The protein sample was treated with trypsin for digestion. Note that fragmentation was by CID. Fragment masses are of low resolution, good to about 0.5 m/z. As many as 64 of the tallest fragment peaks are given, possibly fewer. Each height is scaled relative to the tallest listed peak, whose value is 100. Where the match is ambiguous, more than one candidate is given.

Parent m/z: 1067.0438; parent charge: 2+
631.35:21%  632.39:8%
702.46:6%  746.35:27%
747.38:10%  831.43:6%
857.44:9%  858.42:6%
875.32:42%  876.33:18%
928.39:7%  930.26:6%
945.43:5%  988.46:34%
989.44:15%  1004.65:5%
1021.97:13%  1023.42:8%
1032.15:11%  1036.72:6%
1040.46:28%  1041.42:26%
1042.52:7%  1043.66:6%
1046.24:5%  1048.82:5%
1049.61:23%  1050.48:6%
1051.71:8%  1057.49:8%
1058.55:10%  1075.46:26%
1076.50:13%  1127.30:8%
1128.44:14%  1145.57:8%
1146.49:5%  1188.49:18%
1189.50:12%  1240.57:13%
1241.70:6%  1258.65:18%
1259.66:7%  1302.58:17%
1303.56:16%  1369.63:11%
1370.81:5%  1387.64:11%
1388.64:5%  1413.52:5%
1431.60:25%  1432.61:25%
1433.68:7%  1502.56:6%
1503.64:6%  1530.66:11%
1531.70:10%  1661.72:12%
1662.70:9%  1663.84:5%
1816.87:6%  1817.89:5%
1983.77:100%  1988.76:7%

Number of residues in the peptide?
It contains 20 residues.

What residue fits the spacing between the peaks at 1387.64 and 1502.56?
Gap of 114.92 observed, consistent with residue mass 115.03 for aspartate (D).

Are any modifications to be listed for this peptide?
Modifications to report: none.

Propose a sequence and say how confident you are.
LTSAVMVENLSLEDGQEGIK 99%

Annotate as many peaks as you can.
y8+: 875.32
y9+: 988.46
b10-H2O+: 1040.46
y7+: 746.35
y10+: 1075.46
y13+: 1431.60
y13+ 13C: 1432.61
y6+: 631.35
b12+: 1258.65
y8+ 13C: 876.33
y11+: 1188.49
y12+: 1302.58
y12+ 13C: 1303.56
y9+ 13C: 989.44
b11-NH3+: 1128.44
y10+ 13C: 1076.50
b12-H2O+: 1240.57
y15+: 1661.72
y11+ 13C: 1189.50
b13+: 1387.64
y14+: 1530.66
b13-H2O+: 1369.63
y7+ 13C: 747.38
y14+ 13C: 1531.70
y15+ 13C: 1662.70
y10-H2O+: 1057.49
b11+: 1145.57
y6+ 13C: 632.39
b9-NH3+: 928.39
b12+ 13C: 1259.66
b14+: 1502.56
b7+: 702.46
b17+: 1816.87
b14+ 13C: 1503.64
b17+ 13C: 1817.89
b13-H2O+ 13C: 1370.81
b13+ 13C: 1388.64
b11+ 13C: 1146.49
y13-H2O+: 1413.52
b9+: 945.43

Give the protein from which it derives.
Enoyl-CoA hydratase domain-containing protein 3, mitochondrial (A0A8W8NKM3), residues 258 to 277 (shared; other genes: 3).

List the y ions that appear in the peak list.
y6, y7, y8, y9, y10, y11, y12, y13, y14 and y15.

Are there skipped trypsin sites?
Zero.